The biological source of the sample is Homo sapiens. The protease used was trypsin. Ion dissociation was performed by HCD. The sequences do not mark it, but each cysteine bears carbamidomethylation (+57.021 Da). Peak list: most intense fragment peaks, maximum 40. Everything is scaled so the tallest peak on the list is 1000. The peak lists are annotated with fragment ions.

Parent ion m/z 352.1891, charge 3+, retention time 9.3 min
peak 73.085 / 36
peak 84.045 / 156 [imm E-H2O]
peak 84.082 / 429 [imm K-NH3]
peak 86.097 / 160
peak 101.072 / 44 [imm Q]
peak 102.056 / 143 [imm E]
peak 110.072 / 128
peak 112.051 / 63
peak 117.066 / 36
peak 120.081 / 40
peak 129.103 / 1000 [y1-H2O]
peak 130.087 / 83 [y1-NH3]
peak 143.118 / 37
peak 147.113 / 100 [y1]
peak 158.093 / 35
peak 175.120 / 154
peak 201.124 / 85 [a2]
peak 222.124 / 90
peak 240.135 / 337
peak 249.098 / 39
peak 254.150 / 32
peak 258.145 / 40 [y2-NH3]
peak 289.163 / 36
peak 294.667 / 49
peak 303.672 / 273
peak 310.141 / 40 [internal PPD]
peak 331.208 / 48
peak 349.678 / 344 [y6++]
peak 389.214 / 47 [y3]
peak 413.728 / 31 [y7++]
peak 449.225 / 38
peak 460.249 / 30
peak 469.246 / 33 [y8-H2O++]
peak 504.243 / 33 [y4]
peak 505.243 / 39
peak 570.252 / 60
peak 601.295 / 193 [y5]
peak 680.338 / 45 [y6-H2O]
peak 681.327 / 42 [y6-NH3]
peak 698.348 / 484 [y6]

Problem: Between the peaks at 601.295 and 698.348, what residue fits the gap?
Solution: Delta = 97.053; match: proline (P) (residue mass 97.053).

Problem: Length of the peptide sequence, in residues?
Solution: The peptide has 9 residues.

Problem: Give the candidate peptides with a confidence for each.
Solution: VEKPPDNQK
Confidence: 0.99

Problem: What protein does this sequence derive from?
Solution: THO complex subunit 2 (THOC2, Q8NI27), residues 337 to 345.

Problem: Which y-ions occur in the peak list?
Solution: y1, y3, y4, y5, y6 and y7.

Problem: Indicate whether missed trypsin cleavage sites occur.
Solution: No site was missed.